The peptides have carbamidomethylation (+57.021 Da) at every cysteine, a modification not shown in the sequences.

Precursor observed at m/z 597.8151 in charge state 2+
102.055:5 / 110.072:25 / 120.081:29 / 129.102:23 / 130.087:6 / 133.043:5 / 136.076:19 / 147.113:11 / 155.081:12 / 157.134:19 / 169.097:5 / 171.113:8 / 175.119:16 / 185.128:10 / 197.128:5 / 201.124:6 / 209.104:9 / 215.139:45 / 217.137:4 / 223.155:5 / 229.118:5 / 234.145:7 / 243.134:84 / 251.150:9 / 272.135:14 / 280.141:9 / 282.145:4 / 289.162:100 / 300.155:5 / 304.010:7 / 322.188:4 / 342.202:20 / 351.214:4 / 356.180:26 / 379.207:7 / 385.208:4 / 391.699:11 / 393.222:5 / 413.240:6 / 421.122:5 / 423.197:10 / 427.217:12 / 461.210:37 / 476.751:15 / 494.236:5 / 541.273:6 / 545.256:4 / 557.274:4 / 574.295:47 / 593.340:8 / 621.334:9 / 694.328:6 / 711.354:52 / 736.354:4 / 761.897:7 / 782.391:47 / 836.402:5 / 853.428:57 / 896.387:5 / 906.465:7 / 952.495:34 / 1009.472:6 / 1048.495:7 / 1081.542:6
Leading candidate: LEVAAHLGDNR
Confidence: 0.99
Mods: none; Precursor mass error: +0.3 ppm; Matched intensity: 78%; Bond coverage: 9 of 10; Species: Helicobacter cinaedi; Neutral mass: 1193.616 Da
Peak identities:
102.055:5 <E immonium> / 110.072:25 <H immonium> / 120.081:29 <none> / 129.102:23 <none> / 130.087:6 <none> / 133.043:5 <none> / 136.076:19 <none> / 147.113:11 <none> / 155.081:12 <none> / 157.134:19 <none> / 169.097:5 <none> / 171.113:8 <VA internal> / 175.119:16 <y1+> / 185.128:10 <none> / 197.128:5 <none> / 201.124:6 <EV-CO internal> / 209.104:9 <AH internal> / 215.139:45 <a2+> / 217.137:4 <none> / 223.155:5 <HL-CO internal> / 229.118:5 <EV internal> / 234.145:7 <none> / 243.134:84 <b2+> / 251.150:9 <HL internal> / 272.135:14 <y2-NH3+> / 280.141:9 <AAH internal> / 282.145:4 <EVA-H2O internal> / 289.162:100 <y2+> / 300.155:5 <EVA internal> / 304.010:7 <none> / 322.188:4 <AHL internal> / 342.202:20 <b3+> / 351.214:4 <none> / 356.180:26 <y6++> / 379.207:7 <VAAH internal> / 385.208:4 <none> / 391.699:11 <y7++> / 393.222:5 <AAHL internal> / 413.240:6 <b4+> / 421.122:5 <none> / 423.197:10 <HLGD internal> / 427.217:12 <y8++> / 461.210:37 <y4+> / 476.751:15 <y9++> / 494.236:5 <none> / 541.273:6 <y10++> / 545.256:4 <none> / 557.274:4 <none> / 574.295:47 <y5+> / 593.340:8 <a6+> / 621.334:9 <b6+> / 694.328:6 <y6-NH3+> / 711.354:52 <y6+> / 736.354:4 <none> / 761.897:7 <none> / 782.391:47 <y7+> / 836.402:5 <y8-NH3+> / 853.428:57 <y8+> / 896.387:5 <none> / 906.465:7 <b9+> / 952.495:34 <y9+> / 1009.472:6 <none> / 1048.495:7 <none> / 1081.542:6 <y10+>

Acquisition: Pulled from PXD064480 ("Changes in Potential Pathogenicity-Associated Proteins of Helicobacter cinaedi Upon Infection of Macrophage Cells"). Organism(s): Helicobacter cinaedi CCUG 18818 = ATCC BAA-847. Conditions of this sample: strain: ATCC BAA-847. Proteins were cut into peptides with trypsin. Run on Q Exactive HF.